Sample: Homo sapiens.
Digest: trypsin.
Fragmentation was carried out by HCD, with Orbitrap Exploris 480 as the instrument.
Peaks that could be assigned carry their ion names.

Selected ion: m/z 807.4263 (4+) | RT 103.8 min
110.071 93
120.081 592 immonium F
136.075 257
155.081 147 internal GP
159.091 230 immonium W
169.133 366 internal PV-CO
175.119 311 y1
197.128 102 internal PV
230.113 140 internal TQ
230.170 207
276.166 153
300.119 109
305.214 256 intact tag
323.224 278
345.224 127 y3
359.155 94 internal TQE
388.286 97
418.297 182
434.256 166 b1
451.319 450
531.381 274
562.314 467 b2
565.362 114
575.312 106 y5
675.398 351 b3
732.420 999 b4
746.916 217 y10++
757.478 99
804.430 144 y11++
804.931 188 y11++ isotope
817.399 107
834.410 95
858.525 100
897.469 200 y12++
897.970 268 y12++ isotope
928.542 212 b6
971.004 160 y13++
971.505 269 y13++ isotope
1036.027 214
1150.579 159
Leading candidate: (tmtpro)-EQLGPVTQEFWDNLEK(tmtpro)ETEGLR
Posterior probability: 99%
Lower-ranked matches: nothing close
Molecular formula: C131[13C]14H226N32[15N]4O46
Precursor mass error: -1.3 ppm
Intensity explained: 67%
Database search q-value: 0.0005
From protein: Apolipoprotein A-I (APOA1, P02647)
Location: 86-107
Measured neutral mass: 3225.676 Da
Residues the ladder does not order: P5-V6, T7-E9, N13-E17, T18-E19, G20-L21